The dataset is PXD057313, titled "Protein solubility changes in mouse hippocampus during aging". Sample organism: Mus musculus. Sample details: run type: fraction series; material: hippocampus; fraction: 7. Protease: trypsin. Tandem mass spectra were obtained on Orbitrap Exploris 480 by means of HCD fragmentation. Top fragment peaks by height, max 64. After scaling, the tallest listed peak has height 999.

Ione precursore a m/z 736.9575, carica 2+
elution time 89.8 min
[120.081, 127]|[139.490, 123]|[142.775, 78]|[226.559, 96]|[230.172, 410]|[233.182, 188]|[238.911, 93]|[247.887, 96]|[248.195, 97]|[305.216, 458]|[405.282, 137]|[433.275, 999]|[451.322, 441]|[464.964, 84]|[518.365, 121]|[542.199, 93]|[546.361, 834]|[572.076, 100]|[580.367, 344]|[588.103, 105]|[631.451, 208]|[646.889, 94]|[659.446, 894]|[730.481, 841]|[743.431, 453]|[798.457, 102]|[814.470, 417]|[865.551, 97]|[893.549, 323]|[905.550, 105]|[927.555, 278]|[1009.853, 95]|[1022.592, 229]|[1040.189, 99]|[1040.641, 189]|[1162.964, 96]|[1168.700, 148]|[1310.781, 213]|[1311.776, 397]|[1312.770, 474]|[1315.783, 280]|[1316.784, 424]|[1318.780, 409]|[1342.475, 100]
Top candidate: (tmtpro)-QLLAYEK(tmtpro), 99%
Mass error: +7.4 ppm
Intensity explained: 61%
Bonds covered: 6 of 6
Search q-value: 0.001
Species: Mus musculus
Fragment assignments:
* 433.275 = b1
* 659.446 = b3
* 730.481 = b4
* 546.361 = b2
* 305.216 = intact tag
* 743.431 = y3
* 451.322 = y1
* 814.470 = y4
* 580.367 = y2
* 893.549 = b5
* 927.555 = y5
* 1022.592 = b6
* 631.451 = a3
* 1040.641 = y6
* 405.282 = a1
* 518.365 = a2
* 865.551 = a5